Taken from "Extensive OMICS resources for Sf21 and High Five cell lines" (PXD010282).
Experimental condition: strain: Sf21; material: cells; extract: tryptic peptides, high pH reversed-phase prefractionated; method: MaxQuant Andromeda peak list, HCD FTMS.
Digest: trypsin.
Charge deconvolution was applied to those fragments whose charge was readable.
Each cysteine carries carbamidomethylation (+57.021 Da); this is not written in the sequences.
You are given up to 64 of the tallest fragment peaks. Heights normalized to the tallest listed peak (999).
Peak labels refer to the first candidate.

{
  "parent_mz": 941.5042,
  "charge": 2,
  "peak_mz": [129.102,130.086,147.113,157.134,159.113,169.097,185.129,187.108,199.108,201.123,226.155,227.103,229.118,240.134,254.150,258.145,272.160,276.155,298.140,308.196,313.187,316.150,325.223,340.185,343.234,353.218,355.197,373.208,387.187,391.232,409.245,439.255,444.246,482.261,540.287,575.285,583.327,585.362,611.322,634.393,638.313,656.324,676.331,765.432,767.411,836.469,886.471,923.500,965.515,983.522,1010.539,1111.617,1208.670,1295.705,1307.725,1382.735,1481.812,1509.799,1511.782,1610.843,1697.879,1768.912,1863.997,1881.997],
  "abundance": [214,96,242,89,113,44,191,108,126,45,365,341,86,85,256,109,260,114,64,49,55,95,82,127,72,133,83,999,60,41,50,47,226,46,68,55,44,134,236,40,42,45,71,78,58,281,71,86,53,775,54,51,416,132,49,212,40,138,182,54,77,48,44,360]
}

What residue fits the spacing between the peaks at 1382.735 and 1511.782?
The observed gap, 129.047, agrees with the residue mass of glutamate (E), 129.043.

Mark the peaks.
y1-H2O = 129.10, y1-NH3 = 130.09, y1 = 147.11, a2 = 157.13, int. SV-CO = 159.11, int. AP = 169.10, b2 = 185.13, int. SV = 187.11, int. PE-CO = 199.11, int. VE-CO = 201.12, int. PK = 226.16, int. PE = 227.10, int. VE = 229.12, b3-H2O = 254.15, y2-H2O = 258.15, b3 = 272.16, y2 = 276.16, int. APE = 298.14, int. PPL = 308.20, int. SPK = 313.19, int. SVE = 316.15, b4-H2O = 353.22, y3-H2O = 355.20, y3 = 373.21, int. ASVE = 387.19, int. PPLT = 409.25, y4 = 444.25, b5-H2O = 482.26, int. PPLTM = 540.29, y5 = 575.29, int. PPLTMA = 611.32, int. PKPPLT = 634.39, b7-H2O = 656.32, y6 = 676.33, y8 = 886.47, y9-H2O = 965.52, y9 = 983.52, y10 = 1111.62, y11 = 1208.67, y12 = 1295.71, b13 = 1307.73, y13 = 1382.74, a15 = 1481.81, b15 = 1509.80, y14 = 1511.78, y15 = 1610.84, y16 = 1697.88, y17 = 1768.91, p = 1882.00

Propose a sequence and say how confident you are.
LASVESSPKPPLTMAPEK
Confidence: 99%
Runners-up: none found

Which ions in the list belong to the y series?
y1, y2, y3, y4, y5, y6, y8, y9, y10, y11, y12, y13, y14, y15, y16 and y17.

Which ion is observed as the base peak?
The ion at m/z 373.208 is y3, corresponding to the last 3 residues (PEK), charge 1+.